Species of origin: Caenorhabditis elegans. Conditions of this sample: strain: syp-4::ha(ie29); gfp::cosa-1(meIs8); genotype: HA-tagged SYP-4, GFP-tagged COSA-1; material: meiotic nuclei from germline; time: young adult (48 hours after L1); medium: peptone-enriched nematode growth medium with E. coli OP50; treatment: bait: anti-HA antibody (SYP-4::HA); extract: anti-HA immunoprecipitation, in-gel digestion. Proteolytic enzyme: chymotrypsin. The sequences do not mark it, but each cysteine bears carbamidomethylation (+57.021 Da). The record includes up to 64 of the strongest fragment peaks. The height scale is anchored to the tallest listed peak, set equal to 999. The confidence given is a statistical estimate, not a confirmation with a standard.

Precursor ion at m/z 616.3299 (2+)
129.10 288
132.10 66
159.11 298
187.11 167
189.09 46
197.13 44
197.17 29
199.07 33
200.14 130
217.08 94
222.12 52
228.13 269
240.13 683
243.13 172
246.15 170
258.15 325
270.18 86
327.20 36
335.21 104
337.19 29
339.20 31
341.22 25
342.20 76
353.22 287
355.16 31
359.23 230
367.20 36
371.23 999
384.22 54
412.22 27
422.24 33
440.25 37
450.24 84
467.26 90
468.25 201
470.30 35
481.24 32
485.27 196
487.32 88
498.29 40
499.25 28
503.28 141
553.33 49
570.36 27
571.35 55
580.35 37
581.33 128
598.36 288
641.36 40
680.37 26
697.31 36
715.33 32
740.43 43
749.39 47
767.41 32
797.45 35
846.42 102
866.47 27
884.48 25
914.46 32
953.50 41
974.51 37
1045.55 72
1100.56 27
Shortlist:
  SVAKPGTVGSSEL: 0.99
Modifications: none
Theoretical neutral mass: 1230.6456 Da
Precursor mass error: -0.3 ppm
Intensity explained: 32%
Backbone bonds with an ion: 8 of 12
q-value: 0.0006
Protein: BIG2 domain-containing protein (npp-12, P91495)
Taxon: Caenorhabditis elegans
Observed mass: 1230.645 Da
Order not fixed by the main ion series: S1-V2, P5-T7, S11-E12
Fragment ions: 132.10 = y1, 846.42 = y9, 974.51 = y10, 1045.55 = y11, 187.11 = b2, 258.15 = b3, 641.36 = b7, 740.43 = b8, 797.45 = b9, 884.48 = b10, 1100.56 = b12, 243.13 = y2-H2O, 240.13 = b3-H2O, 866.47 = b10-H2O, 953.50 = b11-H2O, 159.11 = a2, 384.22 = int. KPGT, 412.22 = int. PGTVG, 499.25 = int. PGTVGS